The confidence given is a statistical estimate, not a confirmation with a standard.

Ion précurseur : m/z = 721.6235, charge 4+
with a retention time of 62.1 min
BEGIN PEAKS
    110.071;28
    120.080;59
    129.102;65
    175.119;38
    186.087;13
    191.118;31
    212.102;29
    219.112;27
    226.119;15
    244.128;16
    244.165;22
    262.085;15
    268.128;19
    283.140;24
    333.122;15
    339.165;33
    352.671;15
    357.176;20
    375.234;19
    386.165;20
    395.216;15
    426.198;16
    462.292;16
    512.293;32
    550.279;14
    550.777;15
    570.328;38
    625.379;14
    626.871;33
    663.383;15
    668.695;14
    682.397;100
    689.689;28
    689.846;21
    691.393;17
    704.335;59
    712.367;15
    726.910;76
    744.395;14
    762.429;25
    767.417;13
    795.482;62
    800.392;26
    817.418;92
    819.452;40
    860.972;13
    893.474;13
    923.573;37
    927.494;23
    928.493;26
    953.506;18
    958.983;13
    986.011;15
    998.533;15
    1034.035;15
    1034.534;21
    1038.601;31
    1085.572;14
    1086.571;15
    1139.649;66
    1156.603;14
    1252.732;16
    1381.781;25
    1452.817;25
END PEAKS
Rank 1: FANKQDLPNAM(+15.99)NAAEITDKLGLHSLR, very strong
Chemical formula: C124H203N37O40S | Monoisotopic mass: 2882.4709 Da | Precursor mass error: -2.1 ppm | Explained intensity: 75% | Bond coverage: 19 of 25 | Precursor neutral mass: 2882.465 Da | Order not shown by the fragments: F1-A2, N3-D6, P8-N9, S24-L25
Matched peaks: 110.071 = H immonium | 120.080 = F immonium | 175.119 = y1+ | 186.087 = int. AN | 191.118 = a2+ | 212.102 = int. PN | 219.112 = b2+ | 244.128 = int. DK | 262.085 = int. M(+15.99)N | 283.140 = int. PNA | 333.122 = int. NAM(+15.99) | 352.671 = b6++ | 357.176 = int. QDL | 375.234 = y3+ | 386.165 = int. NAAE | 462.292 = y8++ | 512.293 = y4+ | 550.279 = b10++ | 550.777 = b10++ iso1 | 570.328 = y10++ | 625.379 = y5+ | 626.871 = y11++ | 682.397 = y6+ | 689.689 = y19+++ | 691.393 = y12++ | 704.335 = b6+ | 726.910 = y13++ | 762.429 = y14++ | 795.482 = y7+ | 800.392 = b7-NH3+ | 817.418 = b7+ | 819.452 = y15++ | 923.573 = y8+ | 928.493 = y17++ | 1034.035 = y19++ | 1034.534 = y19++ iso1 | 1038.601 = y9+ | 1139.649 = y10+ | 1252.732 = y11+ | 1381.781 = y12+ | 1452.817 = y13+

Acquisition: The sample was prepared from Homo sapiens. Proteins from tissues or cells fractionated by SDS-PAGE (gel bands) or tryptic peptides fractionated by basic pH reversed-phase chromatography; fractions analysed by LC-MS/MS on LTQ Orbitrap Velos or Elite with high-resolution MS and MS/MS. Experimental condition: clinical group: histologically normal; time: adult; material: frontal cortex; extract: basic reversed-phase peptide fractionation; method: basic reversed-phase fractionation, LTQ Orbitrap Elite; fraction: 07. Ions fragmented via HCD.